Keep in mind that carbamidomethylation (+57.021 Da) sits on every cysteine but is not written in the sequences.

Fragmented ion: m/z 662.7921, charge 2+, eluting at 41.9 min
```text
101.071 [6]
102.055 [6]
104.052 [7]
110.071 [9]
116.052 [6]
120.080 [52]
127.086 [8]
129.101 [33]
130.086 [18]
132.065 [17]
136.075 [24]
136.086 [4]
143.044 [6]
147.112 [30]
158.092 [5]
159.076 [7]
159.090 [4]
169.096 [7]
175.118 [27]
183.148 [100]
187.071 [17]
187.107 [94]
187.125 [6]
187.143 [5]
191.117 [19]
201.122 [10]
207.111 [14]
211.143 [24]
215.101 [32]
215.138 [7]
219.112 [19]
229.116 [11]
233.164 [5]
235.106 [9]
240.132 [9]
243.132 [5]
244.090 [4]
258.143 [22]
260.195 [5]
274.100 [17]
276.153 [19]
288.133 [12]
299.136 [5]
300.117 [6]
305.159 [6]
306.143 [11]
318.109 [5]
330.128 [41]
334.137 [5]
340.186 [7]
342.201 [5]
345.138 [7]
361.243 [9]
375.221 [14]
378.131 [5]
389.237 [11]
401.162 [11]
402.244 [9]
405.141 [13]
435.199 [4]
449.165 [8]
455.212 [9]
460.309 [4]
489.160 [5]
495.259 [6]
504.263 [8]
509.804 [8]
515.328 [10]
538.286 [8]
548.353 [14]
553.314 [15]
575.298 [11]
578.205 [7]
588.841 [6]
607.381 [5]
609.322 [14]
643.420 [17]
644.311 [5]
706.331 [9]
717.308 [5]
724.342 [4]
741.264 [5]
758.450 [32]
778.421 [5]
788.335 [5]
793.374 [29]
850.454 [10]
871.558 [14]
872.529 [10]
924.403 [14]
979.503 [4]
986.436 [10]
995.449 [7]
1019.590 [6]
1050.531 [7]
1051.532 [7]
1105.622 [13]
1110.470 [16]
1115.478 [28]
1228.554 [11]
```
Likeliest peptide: DVDAMSMADIEK
Estimated probability: 0.99
Modifications: none | Calculated mass: 1323.5687 Da | Explained intensity: 33% | Bonds covered: 10 of 11 | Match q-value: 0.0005 | Precursor neutral mass: 1323.570 Da
Explained peaks: 147.112 y1, 276.153 y2, 389.237 y3, 504.263 y4, 575.298 y5, 706.331 y6, 793.374 y7, 924.403 y8, 995.449 y9, 1110.470 y10, 215.101 b2, 330.128 b3, 401.162 b4, 129.101 y1-H2O, 130.086 y1-NH3, 258.143 y2-H2O, 187.107 a2, 318.109 internal-DAM, 405.141 internal-DAMS, 102.055 imm E, 104.052 imm M

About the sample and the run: enzyme=trypsin. Instrument: Q Exactive HF-X.